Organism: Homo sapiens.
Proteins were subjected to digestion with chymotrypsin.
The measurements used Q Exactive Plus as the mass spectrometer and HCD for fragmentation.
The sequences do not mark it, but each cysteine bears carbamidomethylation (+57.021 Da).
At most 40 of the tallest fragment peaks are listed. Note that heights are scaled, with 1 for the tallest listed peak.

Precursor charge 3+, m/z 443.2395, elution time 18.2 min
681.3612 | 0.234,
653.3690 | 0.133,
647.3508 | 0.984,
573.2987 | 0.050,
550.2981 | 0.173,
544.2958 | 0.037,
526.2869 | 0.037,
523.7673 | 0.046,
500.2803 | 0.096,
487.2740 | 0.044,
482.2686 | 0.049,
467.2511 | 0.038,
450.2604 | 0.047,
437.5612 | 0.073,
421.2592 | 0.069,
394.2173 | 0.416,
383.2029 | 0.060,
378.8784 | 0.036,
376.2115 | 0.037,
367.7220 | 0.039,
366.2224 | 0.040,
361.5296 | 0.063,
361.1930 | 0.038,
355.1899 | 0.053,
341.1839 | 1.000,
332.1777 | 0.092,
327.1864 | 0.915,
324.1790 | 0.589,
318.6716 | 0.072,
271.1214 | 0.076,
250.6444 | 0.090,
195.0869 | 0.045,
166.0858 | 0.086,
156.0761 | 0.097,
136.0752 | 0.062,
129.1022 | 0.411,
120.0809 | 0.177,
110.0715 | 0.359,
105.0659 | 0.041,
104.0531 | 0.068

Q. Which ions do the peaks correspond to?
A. 104.0531: immonium M, 110.0715: immonium H, 120.0809: immonium F, 166.0858: y1, 195.0869: GH internal, 271.1214: b2-NH3, 324.1790: y5^2, 332.1777: b6-H2O^2, 341.1839: b6^2, 383.2029: PER internal, 394.2173: AKGH internal, 421.2592: y3, 437.5612: precursor-NH3^3, 482.2686: PERV internal, 523.7673: b9-NH3^2, 526.2869: b5-H2O, 550.2981: y4, 573.2987: b10-NH3^2, 647.3508: y5, 653.3690: a6, 681.3612: b6

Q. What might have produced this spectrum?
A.
* MRAKGHPERVF, 99%

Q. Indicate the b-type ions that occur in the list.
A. b6.

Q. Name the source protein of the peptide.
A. Synaptic vesicle glycoprotein 2A (SV2A, Q7L0J3), residues 382 to 392.

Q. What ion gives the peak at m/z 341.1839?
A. m/z 341.1839 corresponds to b6^2, i.e. the first 6 residues (MRAKGH), charge 2+.

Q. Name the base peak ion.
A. Assignment for m/z 341.1839: b6^2, i.e. the first 6 residues (MRAKGH), charge 2+.